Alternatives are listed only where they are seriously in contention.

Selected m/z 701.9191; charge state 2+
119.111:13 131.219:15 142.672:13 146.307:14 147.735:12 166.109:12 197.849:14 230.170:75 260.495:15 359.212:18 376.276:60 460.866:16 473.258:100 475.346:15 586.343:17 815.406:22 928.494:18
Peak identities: {"y1 +K(tmt)": 376.276, "y2 +V": 475.346, "b1 +(tmt)-E": 359.212, "b2 +N": 473.258, "b5 +DQV": 815.406, "b6 +I": 928.494, "whole tag": 230.170}
Top candidate: (tmt)-ENDQVIVK(tmt)
Match confidence: 99%
Molecular formula: C56[13C]8H109N13[15N]2O19 | Calculated mass: 1401.8233 Da | Error: +0.2 ppm | Matched intensity: 69% | From protein: Insulin-like growth factor 2 mRNA-binding protein 1 (IGF2BP1, Q9NZI8) | Organism: Homo sapiens | Measured neutral mass: 1401.824 Da | Specificity: one end was not made by the enzyme | Order not fixed by the main ion series: D3-V5

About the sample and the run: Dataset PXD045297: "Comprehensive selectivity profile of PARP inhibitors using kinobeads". The sample was obtained from Homo sapiens. The protein sample was treated with trypsin for digestion.